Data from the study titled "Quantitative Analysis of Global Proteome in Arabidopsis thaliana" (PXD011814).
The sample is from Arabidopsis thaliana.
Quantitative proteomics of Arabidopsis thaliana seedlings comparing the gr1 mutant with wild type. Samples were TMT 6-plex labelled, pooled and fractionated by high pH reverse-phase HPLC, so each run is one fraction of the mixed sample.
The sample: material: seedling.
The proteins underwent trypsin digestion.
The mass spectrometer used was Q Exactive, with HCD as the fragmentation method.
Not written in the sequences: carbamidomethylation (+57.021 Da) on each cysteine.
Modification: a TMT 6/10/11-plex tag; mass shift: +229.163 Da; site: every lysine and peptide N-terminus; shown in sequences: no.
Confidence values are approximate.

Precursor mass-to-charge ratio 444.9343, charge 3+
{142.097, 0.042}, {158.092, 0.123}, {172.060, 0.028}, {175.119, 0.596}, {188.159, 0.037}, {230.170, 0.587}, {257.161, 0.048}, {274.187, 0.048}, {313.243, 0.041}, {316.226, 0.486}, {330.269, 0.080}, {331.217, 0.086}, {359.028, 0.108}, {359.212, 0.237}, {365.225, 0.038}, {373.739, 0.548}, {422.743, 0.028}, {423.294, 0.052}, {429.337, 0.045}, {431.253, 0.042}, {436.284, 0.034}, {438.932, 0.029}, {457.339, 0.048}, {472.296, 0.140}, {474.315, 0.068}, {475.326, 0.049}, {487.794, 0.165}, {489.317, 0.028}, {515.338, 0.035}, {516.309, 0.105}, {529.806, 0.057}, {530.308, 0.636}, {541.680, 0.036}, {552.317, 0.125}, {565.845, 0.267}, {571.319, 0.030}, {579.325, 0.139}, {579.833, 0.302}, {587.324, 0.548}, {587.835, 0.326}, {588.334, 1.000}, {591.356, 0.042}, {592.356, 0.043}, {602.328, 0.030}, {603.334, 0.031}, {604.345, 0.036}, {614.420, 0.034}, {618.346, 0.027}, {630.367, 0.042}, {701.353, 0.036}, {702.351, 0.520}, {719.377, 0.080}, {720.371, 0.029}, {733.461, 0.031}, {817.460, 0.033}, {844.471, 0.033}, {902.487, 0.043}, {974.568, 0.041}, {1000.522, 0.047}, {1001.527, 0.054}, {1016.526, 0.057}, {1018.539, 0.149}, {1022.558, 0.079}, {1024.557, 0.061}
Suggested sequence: ELDDKVR
Confidence: 99%
Monoisotopic mass: 1331.7815 Da | Precursor mass error: -0.3 ppm | Matched intensity: 55% | Backbone bonds with an ion: 6 of 6 | Order not shown by the fragments: none
Ions assigned: b5++ at 530.308 | y1 at 175.119 | intact tag at 230.170 | y4++ at 373.739 | b3 at 587.324 | b4 at 702.351 | y3++ at 316.226 | b1 at 359.212 | y6++ at 487.794 | b2 at 472.296 | y1-NH3 at 158.092 | a1 at 331.217 | y2-NH3 at 257.161 | y2 at 274.187 | y5++ at 431.253 | y4-NH3++ at 365.225 | y3-NH3 at 614.420 | y5-NH3 at 844.471 | parent-H2O+++ at 438.932 | y5-NH3++ at 422.743